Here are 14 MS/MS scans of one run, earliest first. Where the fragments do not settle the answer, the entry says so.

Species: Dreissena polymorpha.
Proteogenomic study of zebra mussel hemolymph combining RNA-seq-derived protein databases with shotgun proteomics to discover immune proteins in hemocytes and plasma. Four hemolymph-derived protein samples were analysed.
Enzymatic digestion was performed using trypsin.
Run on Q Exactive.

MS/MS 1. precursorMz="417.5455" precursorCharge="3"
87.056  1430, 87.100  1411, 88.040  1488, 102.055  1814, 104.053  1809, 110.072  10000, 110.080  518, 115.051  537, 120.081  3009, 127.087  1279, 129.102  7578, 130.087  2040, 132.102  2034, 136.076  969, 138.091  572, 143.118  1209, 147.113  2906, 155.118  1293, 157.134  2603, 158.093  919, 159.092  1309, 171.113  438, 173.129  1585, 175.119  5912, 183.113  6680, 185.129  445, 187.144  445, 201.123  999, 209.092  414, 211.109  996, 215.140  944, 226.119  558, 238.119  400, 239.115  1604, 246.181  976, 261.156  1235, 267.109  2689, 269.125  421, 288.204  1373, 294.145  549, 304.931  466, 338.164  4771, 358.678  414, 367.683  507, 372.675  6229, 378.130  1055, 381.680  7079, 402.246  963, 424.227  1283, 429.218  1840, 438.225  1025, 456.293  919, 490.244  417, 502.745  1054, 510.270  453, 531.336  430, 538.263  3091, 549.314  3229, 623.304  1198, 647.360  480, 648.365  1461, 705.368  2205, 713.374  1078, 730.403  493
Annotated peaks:
132.10 y1+ +L
267.11 b2+ +HE
538.26 b5+ +TAV
338.16 b6++ +H
381.68 b7++ +S
438.23 b8++ +L
502.75 b9++ +E
372.68 b7-H2O++
429.22 b8-H2O++
239.12 a2+
510.27 a5+
87.06 imm. N
102.06 imm. E
110.07 imm. H
Rank 1: HETAVHSLENL as its M+1 isotope, probability 0.99
Residues the ladder does not order: H1-E2, T3-V5

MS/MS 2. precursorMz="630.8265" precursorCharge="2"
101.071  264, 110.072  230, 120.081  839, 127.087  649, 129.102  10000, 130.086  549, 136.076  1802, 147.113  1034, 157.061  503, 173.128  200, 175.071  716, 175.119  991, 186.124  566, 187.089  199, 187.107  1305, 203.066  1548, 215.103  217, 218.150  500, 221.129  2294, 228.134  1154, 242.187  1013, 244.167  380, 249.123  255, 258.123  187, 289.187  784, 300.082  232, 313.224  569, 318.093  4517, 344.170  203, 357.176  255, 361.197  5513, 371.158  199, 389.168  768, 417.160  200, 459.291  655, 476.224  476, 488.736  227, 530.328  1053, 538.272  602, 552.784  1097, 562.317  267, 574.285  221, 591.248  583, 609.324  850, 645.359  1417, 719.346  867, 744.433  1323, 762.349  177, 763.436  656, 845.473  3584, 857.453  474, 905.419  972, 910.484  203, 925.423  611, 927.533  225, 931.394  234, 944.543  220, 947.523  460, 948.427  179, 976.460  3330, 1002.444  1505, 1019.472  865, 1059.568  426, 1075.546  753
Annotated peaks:
175.12 y1+ +R
361.20 y2+ +W
476.22 y3+ +D
591.25 y4+ +D
762.35 y5+ +K[+43.0058]
948.43 y6+ +W
1019.47 y7+ +A
574.29 y8++ +K
242.19 b2+ +IK
313.22 b3+ +A
344.17 y2-NH3+
931.39 y6-NH3+
1002.44 y7-NH3+
Rank 1: IKAWK[+43.0058]DDWR, probability 0.85
Residues the ladder does not order: none

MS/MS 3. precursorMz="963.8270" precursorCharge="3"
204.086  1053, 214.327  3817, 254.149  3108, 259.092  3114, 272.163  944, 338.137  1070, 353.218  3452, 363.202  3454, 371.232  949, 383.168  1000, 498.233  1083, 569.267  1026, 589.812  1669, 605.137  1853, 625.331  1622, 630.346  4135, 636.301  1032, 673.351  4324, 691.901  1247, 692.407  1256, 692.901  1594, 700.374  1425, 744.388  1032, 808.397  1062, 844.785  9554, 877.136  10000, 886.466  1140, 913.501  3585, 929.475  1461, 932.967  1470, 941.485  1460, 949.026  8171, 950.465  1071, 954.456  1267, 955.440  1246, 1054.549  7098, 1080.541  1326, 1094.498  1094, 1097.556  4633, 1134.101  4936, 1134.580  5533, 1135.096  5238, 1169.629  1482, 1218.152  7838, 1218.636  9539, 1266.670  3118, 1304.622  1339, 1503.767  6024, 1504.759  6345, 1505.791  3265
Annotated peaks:
700.37 y8+
913.50 y20++
949.03 y21++ +A
1134.10 y25++
1169.63 y26++ +A
1218.15 y27++ +P
1266.67 y28++ +P
844.79 y28+++
877.14 y29+++ +P
259.09 b2+ +EE
630.35 y15-H2O++
338.14 b3-H2O+
1134.58 b24-NH3++
363.20 int PPPA
Rank 1: EEPPPAPTGDAPTPPRPAAPVAAPAAGTGAR as its M+2 isotope, probability 0.90
Residues the ladder does not order: P7-D10, P12-A23, P24-R31

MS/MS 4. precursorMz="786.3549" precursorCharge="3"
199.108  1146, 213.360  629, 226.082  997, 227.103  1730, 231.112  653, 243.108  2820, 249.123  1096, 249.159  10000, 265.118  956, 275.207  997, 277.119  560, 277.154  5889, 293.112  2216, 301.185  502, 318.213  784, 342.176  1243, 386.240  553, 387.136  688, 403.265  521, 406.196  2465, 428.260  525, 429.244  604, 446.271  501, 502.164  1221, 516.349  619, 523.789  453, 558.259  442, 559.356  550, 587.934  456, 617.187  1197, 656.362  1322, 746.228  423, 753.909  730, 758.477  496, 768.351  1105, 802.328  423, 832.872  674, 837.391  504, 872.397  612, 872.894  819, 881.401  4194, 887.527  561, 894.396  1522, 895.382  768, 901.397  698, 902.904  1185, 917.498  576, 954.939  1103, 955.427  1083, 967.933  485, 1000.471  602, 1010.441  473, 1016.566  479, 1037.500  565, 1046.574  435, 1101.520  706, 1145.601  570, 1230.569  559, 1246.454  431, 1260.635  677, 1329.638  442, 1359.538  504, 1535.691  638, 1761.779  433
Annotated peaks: no assignments
Rank 1: unidentified

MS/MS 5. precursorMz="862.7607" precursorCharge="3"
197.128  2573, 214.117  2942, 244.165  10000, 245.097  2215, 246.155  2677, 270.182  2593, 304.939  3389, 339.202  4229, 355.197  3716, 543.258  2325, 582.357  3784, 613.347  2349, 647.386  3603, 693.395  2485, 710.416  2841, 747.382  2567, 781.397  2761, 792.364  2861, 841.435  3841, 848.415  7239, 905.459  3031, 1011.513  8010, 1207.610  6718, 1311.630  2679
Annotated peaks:
244.17 y2+ +PK
582.36 y5+ +PLQ
710.42 y6+ +Q
1011.51 y9+ +DAD
1207.61 y11+ +PV
270.18 b3+ +GIV
781.40 b9+
355.20 y3-NH3+
693.40 y6-NH3+
197.13 int PV
214.12 int VN
245.10 int M[+15.9949]P
339.20 int QPL
Rank 1: GIVNGPGGEHVVDM[+15.9949]PVDADQPLQPK as its M+1 isotope, probability 0.70; else GIVN[+0.9840]GPGGEHVVDM[+15.9949]PVDADQPLQPK, probability 0.10; else GIVNGP[+15.9949]GGEHVVDMPVDADQPLQPK as its M+1 isotope, probability 0.05

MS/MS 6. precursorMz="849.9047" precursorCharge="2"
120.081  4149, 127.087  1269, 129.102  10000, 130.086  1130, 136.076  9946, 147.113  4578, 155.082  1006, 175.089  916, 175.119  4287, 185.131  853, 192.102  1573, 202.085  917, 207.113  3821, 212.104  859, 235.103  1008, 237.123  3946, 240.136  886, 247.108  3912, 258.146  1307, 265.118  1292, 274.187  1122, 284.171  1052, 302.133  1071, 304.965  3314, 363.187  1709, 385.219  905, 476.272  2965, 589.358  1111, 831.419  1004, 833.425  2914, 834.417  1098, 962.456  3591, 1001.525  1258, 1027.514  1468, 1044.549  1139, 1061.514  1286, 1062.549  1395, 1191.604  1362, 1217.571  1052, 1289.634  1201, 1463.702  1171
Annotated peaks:
147.11 y1+ +K
284.17 y2+ +H
385.22 y3+ +T
833.43 y7+
962.46 y8+ +E
1061.51 y9+ +V
1289.63 y11+ +DL
1463.70 y13+ +SS
235.10 b2+ +AY
129.10 y1-H2O+
130.09 y1-NH3+
207.11 a2+
136.08 imm. Y
Rank 1: AYSSDLVEGYDLTHK as its M+1 isotope, probability 0.99
Residues the ladder does not order: A1-Y2, D5-L6, G9-L12

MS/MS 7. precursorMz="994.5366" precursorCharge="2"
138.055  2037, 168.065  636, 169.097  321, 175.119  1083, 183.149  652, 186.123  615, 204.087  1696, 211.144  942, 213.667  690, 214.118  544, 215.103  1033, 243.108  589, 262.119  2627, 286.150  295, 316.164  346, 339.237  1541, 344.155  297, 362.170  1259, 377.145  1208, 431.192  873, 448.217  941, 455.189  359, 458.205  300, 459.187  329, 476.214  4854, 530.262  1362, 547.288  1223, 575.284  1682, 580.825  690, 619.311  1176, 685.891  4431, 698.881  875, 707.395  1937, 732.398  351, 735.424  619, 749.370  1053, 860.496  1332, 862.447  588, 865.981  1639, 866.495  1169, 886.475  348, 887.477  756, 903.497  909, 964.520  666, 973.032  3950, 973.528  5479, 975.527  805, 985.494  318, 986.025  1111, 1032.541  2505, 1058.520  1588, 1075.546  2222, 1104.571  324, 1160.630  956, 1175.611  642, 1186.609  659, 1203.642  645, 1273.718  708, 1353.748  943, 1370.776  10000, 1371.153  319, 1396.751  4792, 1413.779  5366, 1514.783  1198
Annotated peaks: no assignments
Rank 1: unknown

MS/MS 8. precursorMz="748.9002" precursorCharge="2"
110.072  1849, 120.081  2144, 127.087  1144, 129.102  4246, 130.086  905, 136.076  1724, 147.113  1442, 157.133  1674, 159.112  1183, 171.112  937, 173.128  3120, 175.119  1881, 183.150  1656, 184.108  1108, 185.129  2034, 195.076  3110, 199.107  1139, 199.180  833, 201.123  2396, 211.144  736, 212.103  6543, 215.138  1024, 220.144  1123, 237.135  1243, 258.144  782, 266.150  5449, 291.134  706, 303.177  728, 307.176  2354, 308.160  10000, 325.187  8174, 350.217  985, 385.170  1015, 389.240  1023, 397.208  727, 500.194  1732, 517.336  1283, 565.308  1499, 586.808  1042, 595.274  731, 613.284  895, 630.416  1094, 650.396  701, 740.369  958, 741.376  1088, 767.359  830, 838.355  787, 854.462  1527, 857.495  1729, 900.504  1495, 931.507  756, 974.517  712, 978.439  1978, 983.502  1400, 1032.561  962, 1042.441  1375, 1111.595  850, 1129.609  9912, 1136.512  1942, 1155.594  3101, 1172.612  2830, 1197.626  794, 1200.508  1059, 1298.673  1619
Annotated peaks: no assignments
Rank 1: no peptide assigned

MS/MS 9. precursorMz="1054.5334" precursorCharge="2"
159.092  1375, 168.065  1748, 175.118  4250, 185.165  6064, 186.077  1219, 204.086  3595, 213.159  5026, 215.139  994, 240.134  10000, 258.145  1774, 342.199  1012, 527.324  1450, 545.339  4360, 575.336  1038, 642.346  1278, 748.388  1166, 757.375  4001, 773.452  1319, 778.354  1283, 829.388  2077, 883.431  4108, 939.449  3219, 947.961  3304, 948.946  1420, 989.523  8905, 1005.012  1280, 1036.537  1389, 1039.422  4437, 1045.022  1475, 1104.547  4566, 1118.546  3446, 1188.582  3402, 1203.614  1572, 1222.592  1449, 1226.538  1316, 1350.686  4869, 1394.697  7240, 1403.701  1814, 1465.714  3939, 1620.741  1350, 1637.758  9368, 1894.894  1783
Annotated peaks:
545.34 y4+
773.45 y6+ +ID
989.52 y8+ +SE
1104.55 y9+ +D
1203.61 y10+ +V
1350.69 y11+ +F
1465.71 y12+ +D
1637.76 y14+ +GD
883.43 y15++ +K
1894.89 y16+ +E
947.96 y16++
213.16 b2+ +VI
342.20 b3+ +E
527.32 b5+ +KG
642.35 b6+ +D
757.38 b7+ +D
1118.55 b10+ +FVD
258.15 y2-H2O+
1620.74 y14-NH3+
939.45 y16-NH3++
185.17 a2+
1045.02 precursor-H2O++
Rank 1: VIEKGDDFVDSEIDRLEK as its M+1 isotope, probability 0.99
Residues the ladder does not order: V1-I2, S11-E12, I13-D14, R15-K18

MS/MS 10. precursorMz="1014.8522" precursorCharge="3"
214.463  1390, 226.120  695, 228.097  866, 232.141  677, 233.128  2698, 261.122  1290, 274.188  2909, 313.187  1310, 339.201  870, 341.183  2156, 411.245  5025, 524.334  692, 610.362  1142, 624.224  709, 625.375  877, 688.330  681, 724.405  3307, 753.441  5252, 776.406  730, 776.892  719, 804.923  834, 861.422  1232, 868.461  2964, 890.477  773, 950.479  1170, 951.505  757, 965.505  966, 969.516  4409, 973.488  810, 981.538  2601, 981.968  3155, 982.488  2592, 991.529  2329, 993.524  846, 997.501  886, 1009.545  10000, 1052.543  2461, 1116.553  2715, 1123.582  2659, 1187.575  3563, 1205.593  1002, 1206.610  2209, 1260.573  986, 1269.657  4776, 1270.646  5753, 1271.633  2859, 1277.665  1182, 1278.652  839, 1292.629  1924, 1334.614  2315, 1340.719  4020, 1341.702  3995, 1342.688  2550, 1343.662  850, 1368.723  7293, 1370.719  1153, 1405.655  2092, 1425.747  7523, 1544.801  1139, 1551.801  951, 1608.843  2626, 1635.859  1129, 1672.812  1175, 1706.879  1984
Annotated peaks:
274.19 y2+ +VR
411.25 y3+ +H
524.33 y4+ +I
625.38 y5+ +T
313.19 y5++
753.44 y7+ +GA
868.46 y8+ +D
969.52 y9+ +T
1343.66 y13+
951.51 y9-H2O+
Rank 1: MANTVRNPSTPYVGPISVGMTDGATIHVR as its M+1 isotope, probability 0.85
Residues the ladder does not order: M1-I16, S17-M20, G23-A24, V28-R29

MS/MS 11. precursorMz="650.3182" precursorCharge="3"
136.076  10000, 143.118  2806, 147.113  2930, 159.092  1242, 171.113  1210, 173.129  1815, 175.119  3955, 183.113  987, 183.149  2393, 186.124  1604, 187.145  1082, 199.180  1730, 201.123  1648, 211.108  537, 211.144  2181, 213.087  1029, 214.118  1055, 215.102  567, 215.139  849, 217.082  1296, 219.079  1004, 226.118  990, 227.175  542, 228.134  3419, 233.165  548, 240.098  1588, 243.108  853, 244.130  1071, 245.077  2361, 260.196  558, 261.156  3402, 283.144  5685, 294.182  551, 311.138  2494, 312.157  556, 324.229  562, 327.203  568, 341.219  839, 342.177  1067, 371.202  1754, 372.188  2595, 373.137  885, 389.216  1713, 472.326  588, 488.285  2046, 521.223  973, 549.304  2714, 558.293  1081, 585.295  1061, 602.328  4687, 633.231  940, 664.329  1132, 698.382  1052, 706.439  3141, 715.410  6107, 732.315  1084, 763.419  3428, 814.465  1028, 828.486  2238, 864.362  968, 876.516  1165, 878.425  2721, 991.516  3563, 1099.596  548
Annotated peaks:
147.11 y1+ +K
261.16 y2+ +N
389.22 y3+ +Q
488.29 y4+ +V
602.33 y5+ +N
715.41 y6+ +L
828.49 y7+ +L
219.08 b2+ +MS
521.22 b4+ +MK[+43.0058]
864.36 b7+ +EVD
244.13 y2-NH3+
371.20 y3-H2O+
372.19 y3-NH3+
585.30 y5-NH3+
698.38 y6-NH3+
633.23 b5-NH3+
732.32 b6-NH3+
327.20 int LNV
341.22 int LLN
342.18 int NVQ
373.14 int DEQ
Rank 1: MSMK[+43.0058]EVDEQLLNVQNK, probability 0.45; else MSMK[+43.0058]EVDEQILNVQNK, probability 0.45
Mass alone cannot separate the I and L versions.

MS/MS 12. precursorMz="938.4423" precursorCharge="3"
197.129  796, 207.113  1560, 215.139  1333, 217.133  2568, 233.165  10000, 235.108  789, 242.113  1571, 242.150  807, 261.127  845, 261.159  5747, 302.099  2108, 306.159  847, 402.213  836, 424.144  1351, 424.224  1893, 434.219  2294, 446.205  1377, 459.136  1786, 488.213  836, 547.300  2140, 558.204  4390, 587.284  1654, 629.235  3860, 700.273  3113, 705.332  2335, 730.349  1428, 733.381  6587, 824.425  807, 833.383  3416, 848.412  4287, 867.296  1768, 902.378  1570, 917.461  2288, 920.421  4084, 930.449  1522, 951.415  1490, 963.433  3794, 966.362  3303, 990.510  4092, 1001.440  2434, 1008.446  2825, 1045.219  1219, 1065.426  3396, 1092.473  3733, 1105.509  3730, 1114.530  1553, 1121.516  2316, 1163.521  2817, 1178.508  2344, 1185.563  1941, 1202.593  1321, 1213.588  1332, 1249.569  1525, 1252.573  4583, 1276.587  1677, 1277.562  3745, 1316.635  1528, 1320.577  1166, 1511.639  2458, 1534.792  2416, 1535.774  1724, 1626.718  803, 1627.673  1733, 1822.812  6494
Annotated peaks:
306.16 y2+ +MR
434.22 y3+ +Q
547.30 y4+ +L
733.38 y5+ +W
848.41 y6+ +D
963.43 y7+ +D
1092.47 y8+ +E
1163.52 y9+ +A
1277.56 y10+ +N
1511.64 y12+ +SF
1822.81 y15+ +PVD
1276.59 y22++
261.16 b2+ +FL
424.22 b3+ +Y
990.51 b9+
1535.77 b14+
233.17 a2+
197.13 int PV
207.11 int YA-CO
235.11 int YA
242.15 int LQ
Rank 1: FLYATTVGHPVDSFNAEDDWLQMR as its M+1 isotope, probability 0.99
Residues the ladder does not order: F1-L2, A4-H9, P10-D12, S13-F14, M23-R24

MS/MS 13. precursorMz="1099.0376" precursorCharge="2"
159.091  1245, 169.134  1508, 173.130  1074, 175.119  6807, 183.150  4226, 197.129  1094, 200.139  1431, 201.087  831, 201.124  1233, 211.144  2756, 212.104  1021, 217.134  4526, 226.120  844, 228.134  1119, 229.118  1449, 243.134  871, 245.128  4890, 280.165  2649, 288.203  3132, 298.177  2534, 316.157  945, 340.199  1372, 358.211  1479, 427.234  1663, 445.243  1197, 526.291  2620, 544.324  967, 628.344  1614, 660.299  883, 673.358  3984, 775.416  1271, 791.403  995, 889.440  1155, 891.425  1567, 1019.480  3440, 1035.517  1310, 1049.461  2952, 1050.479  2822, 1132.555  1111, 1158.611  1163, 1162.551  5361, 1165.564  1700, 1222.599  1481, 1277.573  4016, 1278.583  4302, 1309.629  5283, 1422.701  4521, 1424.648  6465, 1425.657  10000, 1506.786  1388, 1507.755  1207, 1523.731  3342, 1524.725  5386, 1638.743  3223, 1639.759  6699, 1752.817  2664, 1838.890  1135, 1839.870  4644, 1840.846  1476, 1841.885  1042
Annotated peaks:
175.12 y1+ +R
544.32 y4+ +LQQ
889.44 y7+ +SEE
1049.46 y8+ +C[+57.0215]
1162.55 y9+ +L
1277.57 y10+ +D
1424.65 y11+ +F
1638.74 y13+ +DV
1838.89 y15+ +SL
245.13 b2+ +FP
358.21 b3+ +L
445.24 b4+ +S
673.36 b6+ +LD
1523.73 b13+
340.20 b3-H2O+
427.23 b4-H2O+
217.13 a2+
280.17 int PLS-H2O
298.18 int PLS
526.29 int PLSLD
1278.58 y10+ iso1
1425.66 y11+ iso1
1524.73 b13+ iso1
1639.76 y13+ iso1
Rank 1: FPLSLDVFDLC[+57.0215]SEELQQR as its M+1 isotope, probability 0.99
Residues the ladder does not order: F1-P2, S12-E13, L15-Q17

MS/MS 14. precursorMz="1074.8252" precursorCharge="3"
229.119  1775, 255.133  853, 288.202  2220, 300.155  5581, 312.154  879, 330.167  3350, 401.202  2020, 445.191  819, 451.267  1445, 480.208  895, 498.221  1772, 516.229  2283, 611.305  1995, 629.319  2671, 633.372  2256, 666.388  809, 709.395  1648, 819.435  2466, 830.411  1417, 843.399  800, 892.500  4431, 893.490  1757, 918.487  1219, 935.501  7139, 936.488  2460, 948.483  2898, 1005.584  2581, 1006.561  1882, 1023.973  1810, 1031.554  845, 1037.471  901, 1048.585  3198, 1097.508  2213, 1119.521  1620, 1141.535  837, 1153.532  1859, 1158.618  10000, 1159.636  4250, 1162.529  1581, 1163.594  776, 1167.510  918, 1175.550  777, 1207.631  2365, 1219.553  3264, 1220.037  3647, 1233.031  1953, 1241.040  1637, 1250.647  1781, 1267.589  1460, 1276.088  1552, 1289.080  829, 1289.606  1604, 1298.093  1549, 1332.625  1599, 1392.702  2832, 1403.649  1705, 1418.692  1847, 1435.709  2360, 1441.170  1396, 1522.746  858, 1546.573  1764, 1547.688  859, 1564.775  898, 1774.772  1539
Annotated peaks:
288.20 y2+ +LR
451.27 y3+ +Y
709.40 y5+ +SK[+43.0058]
935.50 y7+ +PE
1048.59 y8+ +L
1163.59 y9+ +D
1250.65 y10+ +S
1435.71 y12+ +GQ
1564.78 y13+ +E
1241.04 y21++
300.16 b3+ +DAL
401.20 b4+ +T
516.23 b5+ +D
629.32 b6+ +L
1031.55 y8-NH3+
1418.69 y12-NH3+
1289.08 y22-NH3++
498.22 b5-H2O+
611.31 b6-H2O+
312.15 int LTD-H2O
330.17 int LTD
Rank 1: DALTDLLDEFGTDDHEGQSDLPESK[+43.0058]YLR, probability 0.85
Residues the ladder does not order: D1-L3, D8-H15, G17-Q18, P22-E23, S24-K25, L27-R28